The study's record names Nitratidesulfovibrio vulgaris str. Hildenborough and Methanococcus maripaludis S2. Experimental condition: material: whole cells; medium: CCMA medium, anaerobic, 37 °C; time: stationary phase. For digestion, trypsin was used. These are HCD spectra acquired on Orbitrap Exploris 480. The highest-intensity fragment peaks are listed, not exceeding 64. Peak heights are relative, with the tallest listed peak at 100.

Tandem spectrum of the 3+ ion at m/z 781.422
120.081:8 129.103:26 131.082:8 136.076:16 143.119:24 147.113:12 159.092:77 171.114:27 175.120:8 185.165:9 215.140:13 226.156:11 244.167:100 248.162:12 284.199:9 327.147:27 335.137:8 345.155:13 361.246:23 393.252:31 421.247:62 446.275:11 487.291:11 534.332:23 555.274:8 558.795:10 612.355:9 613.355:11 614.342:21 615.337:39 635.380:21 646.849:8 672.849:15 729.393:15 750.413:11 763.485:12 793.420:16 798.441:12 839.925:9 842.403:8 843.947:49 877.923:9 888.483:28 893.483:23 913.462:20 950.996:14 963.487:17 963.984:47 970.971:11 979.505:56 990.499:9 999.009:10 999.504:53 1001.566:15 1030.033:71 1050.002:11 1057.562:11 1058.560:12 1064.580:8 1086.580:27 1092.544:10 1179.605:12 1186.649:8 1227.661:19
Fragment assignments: [(175.12, "y1"), (446.28, "y4"), (558.80, "y11++"), (615.34, "y12++"), (672.85, "y13++"), (729.39, "y14++"), (793.42, "y15++"), (843.95, "y16++"), (893.48, "y17++"), (951.00, "y18++"), (979.51, "y19++"), (1030.03, "y20++"), (1086.58, "y21++"), (171.11, "b2"), (284.20, "b3"), (143.12, "a2")]
ID: AVITGDVTQIDLPTSGRGDALSR [firm]
Chemical formula: C98H168N30O36
Share of listed intensity explained: 31%
Protein: PhoH-like protein (DVU_1881, Q72AV9)
Residues: 266-288
Organism: Nitratidesulfovibrio vulgaris
Residues the ladder does not order: A1-V2, P13-D19, A20-S22
Likely co-fragmented peptide: ASWATFDDYVKGTTPVDKDPK, 3+, precursor 781.05. Ions: y1 147.11, y2 244.17, b3 345.16, y4 487.29, y7 798.44, y10 1057.56